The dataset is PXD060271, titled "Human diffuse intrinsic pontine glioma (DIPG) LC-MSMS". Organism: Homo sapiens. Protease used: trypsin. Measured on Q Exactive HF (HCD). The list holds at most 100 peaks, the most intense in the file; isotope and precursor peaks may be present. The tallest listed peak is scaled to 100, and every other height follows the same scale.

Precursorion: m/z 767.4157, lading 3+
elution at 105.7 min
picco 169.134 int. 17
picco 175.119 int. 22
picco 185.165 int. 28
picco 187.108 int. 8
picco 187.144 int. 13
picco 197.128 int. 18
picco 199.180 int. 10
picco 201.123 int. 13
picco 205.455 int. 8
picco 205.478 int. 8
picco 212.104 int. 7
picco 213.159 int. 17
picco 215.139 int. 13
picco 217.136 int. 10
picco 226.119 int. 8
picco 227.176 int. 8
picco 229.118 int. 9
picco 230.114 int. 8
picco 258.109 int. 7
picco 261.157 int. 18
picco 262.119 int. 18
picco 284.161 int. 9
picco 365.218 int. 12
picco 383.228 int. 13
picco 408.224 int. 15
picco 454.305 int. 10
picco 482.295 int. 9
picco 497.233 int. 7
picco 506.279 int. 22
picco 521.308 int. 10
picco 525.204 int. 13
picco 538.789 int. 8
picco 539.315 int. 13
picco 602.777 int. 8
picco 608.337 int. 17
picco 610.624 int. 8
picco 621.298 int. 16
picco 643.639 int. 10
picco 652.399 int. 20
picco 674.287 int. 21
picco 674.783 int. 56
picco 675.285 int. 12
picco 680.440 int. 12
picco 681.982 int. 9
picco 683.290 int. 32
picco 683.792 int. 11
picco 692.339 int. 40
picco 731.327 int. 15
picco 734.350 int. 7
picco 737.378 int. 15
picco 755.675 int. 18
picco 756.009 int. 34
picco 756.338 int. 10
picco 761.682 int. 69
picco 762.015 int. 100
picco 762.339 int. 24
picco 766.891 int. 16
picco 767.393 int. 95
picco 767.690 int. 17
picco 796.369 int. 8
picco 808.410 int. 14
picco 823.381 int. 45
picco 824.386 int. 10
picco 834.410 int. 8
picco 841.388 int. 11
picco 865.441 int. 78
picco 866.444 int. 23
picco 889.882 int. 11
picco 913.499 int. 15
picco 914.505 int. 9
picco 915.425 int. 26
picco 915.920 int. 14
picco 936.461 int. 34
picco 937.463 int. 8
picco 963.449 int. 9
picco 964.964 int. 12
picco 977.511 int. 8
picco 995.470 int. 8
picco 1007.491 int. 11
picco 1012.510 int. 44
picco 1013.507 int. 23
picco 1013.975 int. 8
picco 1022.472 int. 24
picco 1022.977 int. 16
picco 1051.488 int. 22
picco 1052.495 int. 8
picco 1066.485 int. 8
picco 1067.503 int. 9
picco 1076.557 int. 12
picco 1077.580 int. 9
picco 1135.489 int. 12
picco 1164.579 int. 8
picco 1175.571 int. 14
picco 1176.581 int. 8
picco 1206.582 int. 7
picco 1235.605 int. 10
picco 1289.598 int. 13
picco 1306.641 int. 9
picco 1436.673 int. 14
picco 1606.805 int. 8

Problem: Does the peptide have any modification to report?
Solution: None.

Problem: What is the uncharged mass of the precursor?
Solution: Mass (neutral) 2299.225 Da, computed as (m/z − 1.00728) × 3.

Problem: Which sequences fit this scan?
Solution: LVPVSVVGIFNYFGAESLFNK (99%)

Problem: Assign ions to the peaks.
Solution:
865.441 y_8
1012.510 y_9
185.165 a_2
866.444 y_8 iso1
1013.507 y_9 iso1
261.157 y_2
213.159 b_2
608.337 y_5
737.378 y_6
408.224 y_3
808.410 y_7
1436.673 y_12
1175.571 y_10
1289.598 y_11
383.228 internal VPVS
539.315 internal PVSVVG
521.308 y_4
284.161 internal PVS
482.295 internal PVSVV
995.470 y_9-NH3
1606.805 y_14
1176.581 y_10 iso1
258.109 internal GAE

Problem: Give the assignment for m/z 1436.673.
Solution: m/z 1436.673 represents y_12, namely the last 12 residues (FNYFGAESLFNK), charge 1+.

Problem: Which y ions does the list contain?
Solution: y2, y3, y4, y5, y6, y7, y8, y9, y10, y11, y12 and y14.

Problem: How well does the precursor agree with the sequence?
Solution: m/z (calc) = 767.4157; error = 0.0 ppm.